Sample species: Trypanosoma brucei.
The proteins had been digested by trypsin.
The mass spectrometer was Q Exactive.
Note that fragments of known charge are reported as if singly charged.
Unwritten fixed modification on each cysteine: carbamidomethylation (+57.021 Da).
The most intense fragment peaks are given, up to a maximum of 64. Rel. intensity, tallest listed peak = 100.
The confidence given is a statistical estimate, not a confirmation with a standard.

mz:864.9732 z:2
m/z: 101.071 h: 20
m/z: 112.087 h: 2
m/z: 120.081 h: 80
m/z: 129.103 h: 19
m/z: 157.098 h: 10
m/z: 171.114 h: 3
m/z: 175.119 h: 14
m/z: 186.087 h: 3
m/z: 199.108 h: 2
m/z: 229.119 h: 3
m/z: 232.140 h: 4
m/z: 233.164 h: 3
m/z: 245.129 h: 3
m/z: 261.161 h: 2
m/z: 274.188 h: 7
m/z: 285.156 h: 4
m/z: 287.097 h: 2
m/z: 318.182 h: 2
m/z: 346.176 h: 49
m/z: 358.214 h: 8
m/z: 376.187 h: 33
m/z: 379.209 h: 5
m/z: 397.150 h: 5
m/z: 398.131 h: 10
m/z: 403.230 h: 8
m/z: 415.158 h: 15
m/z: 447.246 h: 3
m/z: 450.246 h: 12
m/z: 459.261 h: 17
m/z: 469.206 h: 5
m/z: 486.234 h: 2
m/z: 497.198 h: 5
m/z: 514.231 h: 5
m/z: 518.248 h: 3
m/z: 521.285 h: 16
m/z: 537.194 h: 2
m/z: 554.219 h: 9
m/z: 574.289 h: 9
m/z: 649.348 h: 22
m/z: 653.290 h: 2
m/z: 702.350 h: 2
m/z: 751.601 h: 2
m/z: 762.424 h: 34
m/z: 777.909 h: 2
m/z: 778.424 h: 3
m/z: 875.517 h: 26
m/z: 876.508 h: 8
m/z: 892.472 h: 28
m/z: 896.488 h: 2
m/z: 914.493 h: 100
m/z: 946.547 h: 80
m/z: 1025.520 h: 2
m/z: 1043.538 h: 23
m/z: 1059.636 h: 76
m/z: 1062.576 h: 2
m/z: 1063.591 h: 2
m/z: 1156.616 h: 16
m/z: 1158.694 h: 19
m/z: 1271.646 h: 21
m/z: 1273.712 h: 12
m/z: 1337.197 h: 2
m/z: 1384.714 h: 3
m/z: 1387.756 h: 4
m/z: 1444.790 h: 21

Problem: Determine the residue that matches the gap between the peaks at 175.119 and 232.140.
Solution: That is a gap of 57.021, so it matches glycine (G) (residue mass 57.021).

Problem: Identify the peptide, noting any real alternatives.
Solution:
#1 GVQGNDVIALLQAAFGR (very high, 99%)

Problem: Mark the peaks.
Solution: immonium Q 101.071, immonium R-17 112.087, immonium F 120.081, a2 129.103, b2 157.098, y1 175.119, internal-QG 186.087, y2 232.140, b3 285.156, internal-GND 287.097, y3 379.209, internal-QGND 415.158, y4 450.246, y5 521.285, b6-17 554.219, y6 649.348, b7-17 653.290, y7 762.424, y15-17^2 778.424, y8 875.517, y9 946.547, y10 1059.636, b11-17 1063.591, y11 1158.694, y12 1273.712, y13 1387.756, y14 1444.790

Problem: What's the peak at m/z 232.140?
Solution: m/z: 232.140 | Ion: y2 | Description: the last 2 residues (GR), charge 1+